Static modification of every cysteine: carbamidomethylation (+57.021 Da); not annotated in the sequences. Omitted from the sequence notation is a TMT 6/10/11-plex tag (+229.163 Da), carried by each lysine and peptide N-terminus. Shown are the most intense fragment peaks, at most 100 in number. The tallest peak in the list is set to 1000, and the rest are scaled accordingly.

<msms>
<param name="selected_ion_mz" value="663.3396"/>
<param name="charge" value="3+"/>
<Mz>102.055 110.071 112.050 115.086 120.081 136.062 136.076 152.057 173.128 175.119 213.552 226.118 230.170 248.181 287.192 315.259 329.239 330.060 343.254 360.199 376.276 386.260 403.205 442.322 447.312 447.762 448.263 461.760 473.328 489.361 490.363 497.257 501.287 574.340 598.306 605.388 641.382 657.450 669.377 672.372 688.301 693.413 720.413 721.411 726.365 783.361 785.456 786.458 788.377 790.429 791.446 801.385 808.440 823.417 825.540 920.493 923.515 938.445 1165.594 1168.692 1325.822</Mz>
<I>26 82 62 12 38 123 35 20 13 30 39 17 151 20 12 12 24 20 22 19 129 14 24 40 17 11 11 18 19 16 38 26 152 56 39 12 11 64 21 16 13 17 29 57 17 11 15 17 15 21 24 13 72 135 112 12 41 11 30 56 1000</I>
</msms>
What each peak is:
175.12: y_1 +R
360.20: y_3 +AN
497.26: y_4 +H
598.31: y_5 +T
726.37: y_6 +Q
823.42: y_7 +P
938.45: y_8 +D
343.25: b_1 +L
574.34: b_4 +SSG
721.41: b_5 +F
808.44: b_6 +S
1165.59: b_9 +LED
403.21: y_7-H2O 2+
790.43: b_6-H2O
315.26: a_1
693.41: a_5
102.06: imm(E)
110.07: imm(H)
120.08: imm(F)
230.17: whole tag
Peptide candidates: {"LSSGFSLEDPQTHANR": "99%"}
Modifications: only the fixed ones; Error: +0.4 ppm; Source protein: Heat shock protein HSP 90-alpha (HSP90AA1, P07900); Protein's organism: Homo sapiens; Order not fixed by the main ion series: S2-G4, L7-E8, A14-N15

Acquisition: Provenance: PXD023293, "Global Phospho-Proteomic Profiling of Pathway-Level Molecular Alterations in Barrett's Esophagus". Sampled organism(s): Homo sapiens. The sample: material: esophageal biopsy; multiplexed: Barrett's esophagus, paired adjacent normal and non-Barrett's control biopsies. Protease used: trypsin. Data were collected on Q Exactive HF-X. Peaks come from MaxQuant's processed lists, in which most multiply charged fragments are given as 1+.